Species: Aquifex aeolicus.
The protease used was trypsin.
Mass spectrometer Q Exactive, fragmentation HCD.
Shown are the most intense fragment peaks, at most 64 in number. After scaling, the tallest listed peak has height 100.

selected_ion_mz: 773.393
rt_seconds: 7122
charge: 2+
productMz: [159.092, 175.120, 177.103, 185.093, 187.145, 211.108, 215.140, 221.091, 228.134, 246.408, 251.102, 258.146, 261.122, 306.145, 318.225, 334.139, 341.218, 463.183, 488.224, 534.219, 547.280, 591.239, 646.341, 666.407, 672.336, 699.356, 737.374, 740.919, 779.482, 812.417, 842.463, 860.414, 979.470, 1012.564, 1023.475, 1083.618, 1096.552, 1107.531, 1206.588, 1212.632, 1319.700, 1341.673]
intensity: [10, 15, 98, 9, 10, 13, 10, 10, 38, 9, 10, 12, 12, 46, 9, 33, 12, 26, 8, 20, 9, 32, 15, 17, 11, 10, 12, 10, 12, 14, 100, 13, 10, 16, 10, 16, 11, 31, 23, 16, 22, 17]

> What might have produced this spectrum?
[Carbamidomethyl]-FEEAGIPVVGDDIK
Probability: 0.85
Other possibilities: FE[Carbamidomethyl]EAGIPVVGDDIK 0.05

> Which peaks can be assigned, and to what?
547.28 y5, 646.34 y6 +V, 842.46 y8 +PV, 1012.56 y10 +GI, 1083.62 y11 +A, 1212.63 y12 +E, 1341.67 y13 +E, 334.14 b2 +[Carbamidomethyl]-FE, 463.18 b3 +E, 534.22 b4 +A, 591.24 b5 +G, 177.10 a1, 306.15 a2

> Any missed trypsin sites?
Zero missed sites.

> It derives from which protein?
Myo-inositol-1-phosphate synthase GAPDH-like domain-containing protein (aq_1763, O67641), residues 179 to 192.

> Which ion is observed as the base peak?
For m/z 842.463, the assignment is y8: the last 8 residues (PVVGDDIK), charge 1+.